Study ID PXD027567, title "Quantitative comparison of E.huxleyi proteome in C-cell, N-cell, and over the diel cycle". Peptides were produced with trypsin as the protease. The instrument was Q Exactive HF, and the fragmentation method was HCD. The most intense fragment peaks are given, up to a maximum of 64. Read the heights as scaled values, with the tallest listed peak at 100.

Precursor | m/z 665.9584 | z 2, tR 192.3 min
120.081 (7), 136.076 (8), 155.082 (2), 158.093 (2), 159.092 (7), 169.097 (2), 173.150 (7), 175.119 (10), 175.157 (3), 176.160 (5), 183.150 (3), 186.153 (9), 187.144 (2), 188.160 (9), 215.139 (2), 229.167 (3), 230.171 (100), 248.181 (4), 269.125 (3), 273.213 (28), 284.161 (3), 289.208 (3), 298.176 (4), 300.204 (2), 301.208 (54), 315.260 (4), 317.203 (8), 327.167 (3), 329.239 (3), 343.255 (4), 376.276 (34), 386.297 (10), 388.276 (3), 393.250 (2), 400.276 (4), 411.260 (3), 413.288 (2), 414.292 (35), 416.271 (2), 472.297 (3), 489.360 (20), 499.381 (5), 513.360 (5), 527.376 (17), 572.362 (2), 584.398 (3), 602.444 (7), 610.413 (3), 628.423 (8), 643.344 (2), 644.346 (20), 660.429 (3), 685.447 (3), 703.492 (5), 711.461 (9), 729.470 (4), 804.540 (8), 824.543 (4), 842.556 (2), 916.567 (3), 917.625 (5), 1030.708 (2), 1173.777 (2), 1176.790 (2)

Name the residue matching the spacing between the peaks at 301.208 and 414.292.
A difference of 113.084 is observed; it matches leucine or isoleucine (L/I), residue mass 113.084.

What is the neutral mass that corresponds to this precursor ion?
By the relation M = (m/z − 1.00728) × 2, M is 1329.902 Da.

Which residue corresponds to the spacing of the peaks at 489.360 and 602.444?
The gap comes to 113.084. The residue that fits is leucine or isoleucine (L/I), residue mass 113.084.

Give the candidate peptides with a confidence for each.
- (tmt)-ALLTTILK(tmt) [near certain, 99%]

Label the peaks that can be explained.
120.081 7 unknown
136.076 8 unknown
155.082 2 unknown
158.093 2 unknown
159.092 7 unknown
169.097 2 unknown
173.150 7 unknown
175.119 10 unknown
175.157 3 unknown
176.160 5 unknown
183.150 3 unknown
186.153 9 unknown
187.144 2 int LT-CO
188.160 9 unknown
215.139 2 int LT
229.167 3 unknown
230.171 100 tag ion
248.181 4 unknown
269.125 3 unknown
273.213 28 a_1+
284.161 3 unknown
289.208 3 unknown
298.176 4 unknown
300.204 2 unknown
301.208 54 b_1+
315.260 4 unknown
317.203 8 unknown
327.167 3 unknown
329.239 3 unknown
343.255 4 unknown
376.276 34 y_1+
386.297 10 a_2+
388.276 3 unknown
393.250 2 unknown
400.276 4 unknown
411.260 3 unknown
413.288 2 unknown
414.292 35 b_2+
416.271 2 unknown
472.297 3 unknown
489.360 20 y_2+
499.381 5 a_3+
513.360 5 unknown
527.376 17 b_3+
572.362 2 unknown
584.398 3 unknown
602.444 7 y_3+
610.413 3 b_4-H2O+
628.423 8 b_4+
643.344 2 unknown
644.346 20 unknown
660.429 3 unknown
685.447 3 unknown
703.492 5 y_4+
711.461 9 b_5-H2O+
729.470 4 b_5+
804.540 8 y_5+
824.543 4 b_6-H2O+
842.556 2 b_6+
916.567 3 unknown
917.625 5 y_6+
1030.708 2 y_7+
1173.777 2 unknown
1176.790 2 unknown

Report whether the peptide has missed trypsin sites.
Missed sites: 0.

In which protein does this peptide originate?
Uncharacterized protein (EHUX00137_LOCUS35513, A0A7S3TBJ4), residues 55 to 62; it is shared, with other genes numbering 2.

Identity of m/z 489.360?
The ion y_2+ gives the peak at m/z 489.360; it corresponds to the last 2 residues (LK), charge 1+.